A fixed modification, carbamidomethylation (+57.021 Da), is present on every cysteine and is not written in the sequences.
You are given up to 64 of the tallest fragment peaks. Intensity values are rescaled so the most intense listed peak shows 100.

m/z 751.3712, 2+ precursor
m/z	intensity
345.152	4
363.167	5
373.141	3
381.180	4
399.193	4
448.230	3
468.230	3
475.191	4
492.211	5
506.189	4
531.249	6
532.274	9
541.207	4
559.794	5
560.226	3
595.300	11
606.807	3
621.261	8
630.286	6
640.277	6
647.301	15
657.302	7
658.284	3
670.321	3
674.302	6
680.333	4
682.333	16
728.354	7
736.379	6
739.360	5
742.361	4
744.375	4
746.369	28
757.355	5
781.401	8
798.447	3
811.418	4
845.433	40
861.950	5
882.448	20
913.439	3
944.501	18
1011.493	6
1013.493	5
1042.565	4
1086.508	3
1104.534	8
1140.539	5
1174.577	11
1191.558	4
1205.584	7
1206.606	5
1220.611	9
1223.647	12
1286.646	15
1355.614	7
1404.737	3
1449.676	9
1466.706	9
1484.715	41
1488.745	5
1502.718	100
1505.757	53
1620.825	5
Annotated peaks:
532.274,y4
647.301,y5 +D
746.369,y6 +V
845.433,y7 +V
944.501,y8 +V
1104.534,y9 +C
1286.646,y11 +LS(-h2o)
657.302,b6
728.354,y6-18
381.180,b4-17
541.207,b5-17
640.277,b6-17
742.361,precursor-18^2+
Top hit: SQLS(-h2o)CVVVDDIER (confidence 75%) / S(-h2o)QLSCVVVDDIER (confidence 5%) / another sequence or form (confidence 20%)
The doubt is over which residue is modified.
Taxon: Mus musculus; Observed mass: 1500.728 Da

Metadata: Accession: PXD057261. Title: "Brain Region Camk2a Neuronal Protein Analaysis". organism=Mus musculus. Conditions of this sample: extract: BONCAT-labelled protein enrichment (DBCO beads). The enzyme used for digestion was trypsin. Measurements were performed with timsTOF Pro as the instrument.